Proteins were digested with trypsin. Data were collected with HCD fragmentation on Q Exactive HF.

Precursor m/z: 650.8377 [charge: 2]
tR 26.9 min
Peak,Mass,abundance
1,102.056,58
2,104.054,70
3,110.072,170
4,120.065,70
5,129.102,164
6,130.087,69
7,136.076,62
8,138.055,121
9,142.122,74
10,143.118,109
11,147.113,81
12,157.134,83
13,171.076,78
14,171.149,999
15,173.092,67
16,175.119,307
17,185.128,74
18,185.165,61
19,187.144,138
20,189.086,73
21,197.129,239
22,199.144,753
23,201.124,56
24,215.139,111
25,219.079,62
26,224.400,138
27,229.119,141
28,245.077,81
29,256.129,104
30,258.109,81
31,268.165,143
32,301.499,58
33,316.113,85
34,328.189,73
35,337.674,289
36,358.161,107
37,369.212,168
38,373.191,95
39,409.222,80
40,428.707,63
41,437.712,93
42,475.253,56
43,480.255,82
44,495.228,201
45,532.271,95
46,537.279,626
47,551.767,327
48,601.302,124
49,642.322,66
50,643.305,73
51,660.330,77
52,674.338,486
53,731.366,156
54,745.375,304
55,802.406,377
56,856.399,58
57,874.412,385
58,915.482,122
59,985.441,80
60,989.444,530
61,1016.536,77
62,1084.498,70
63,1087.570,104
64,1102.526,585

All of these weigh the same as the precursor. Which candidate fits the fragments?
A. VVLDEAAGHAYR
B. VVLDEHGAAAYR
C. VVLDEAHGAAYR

Answer: C
Count the b and y ions that match: 14 for A, 13 for B and 16 for C.

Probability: 99%
Fragment matches:
ion	m/z
a(2)	171.149
b(2)	199.144
y(5)	537.279
y(10)	1102.526
y(9)	989.444
y(6)	674.338
y(8)	874.412
y(10)^2	551.767
y(1)	175.119
y(7)	745.375
y(6)^2	337.674
y(9)^2	495.228
H immonium	110.072
internal LD	229.119
y(11)^2	601.302
internal LDE	358.161
y(7)^2	373.191
y(8)^2	437.712
internal DEA	316.113
y(4)	480.255
internal DE	245.077
y(3)	409.222
internal VLD	328.189
p-NH3^2	642.322
y(8)-H2O^2	428.707
Y immonium	136.076
y(8)-H2O	856.399
E immonium	102.056
internal LD-CO	201.124